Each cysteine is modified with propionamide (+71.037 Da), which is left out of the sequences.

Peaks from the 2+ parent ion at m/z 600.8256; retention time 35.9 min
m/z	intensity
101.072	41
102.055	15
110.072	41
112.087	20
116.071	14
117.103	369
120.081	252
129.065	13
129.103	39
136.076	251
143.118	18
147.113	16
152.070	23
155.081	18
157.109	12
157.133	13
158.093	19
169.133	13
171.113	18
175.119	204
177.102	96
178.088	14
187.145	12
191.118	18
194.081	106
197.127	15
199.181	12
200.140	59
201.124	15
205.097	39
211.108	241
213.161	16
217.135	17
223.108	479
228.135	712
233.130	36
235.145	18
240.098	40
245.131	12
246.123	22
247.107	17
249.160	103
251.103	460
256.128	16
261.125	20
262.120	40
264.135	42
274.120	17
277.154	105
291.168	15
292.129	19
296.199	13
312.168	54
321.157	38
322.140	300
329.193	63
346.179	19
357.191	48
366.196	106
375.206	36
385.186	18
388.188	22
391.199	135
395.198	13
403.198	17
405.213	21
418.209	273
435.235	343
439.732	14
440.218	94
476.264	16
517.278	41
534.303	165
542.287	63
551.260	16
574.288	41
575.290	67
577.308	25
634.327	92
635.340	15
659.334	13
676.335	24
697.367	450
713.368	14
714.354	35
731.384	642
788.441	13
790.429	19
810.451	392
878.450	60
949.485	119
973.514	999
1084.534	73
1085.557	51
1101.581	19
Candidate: VQYLYVPYR
Match confidence: secure
Elemental formula: C59H85N13O14
Precursor error: +2.3 ppm
Share of listed intensity explained: 52%
Observed mass: 1199.637 Da
Residues whose order the peaks leave open: P7-Y8
Peaks accounted for:
101.072 imm(Q)
112.087 imm(R-NH3)
136.076 imm(Y)
157.109 y1-H2O
158.093 y1-NH3
169.133 VP-CO internal
175.119 y1
197.127 VP internal
200.140 a2
211.108 b2-NH3
228.135 b2
233.130 PY-CO internal
249.160 YL-CO internal
261.125 PY internal
264.135 QY-CO internal
277.154 YL internal
292.129 QY internal
321.157 y2-NH3
391.199 b3
405.213 QYL internal
418.209 y3-NH3
435.235 y3
440.218 YLY internal
517.278 y4-NH3
534.303 y4
697.367 y5
810.451 y6
973.514 y7
1101.581 y8
Another precursor seems to contribute: SYAFPGTFPGR, charge 2, m/z 600.30; its peaks: b2 251.103, b3 322.140, y3 329.193, y4 476.264, y5 577.308, y6 634.327, y7 731.384, y8 878.450, y9 949.485

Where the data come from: Peptides were generated by digestion with trypsin. Instrument of acquisition: Q Exactive.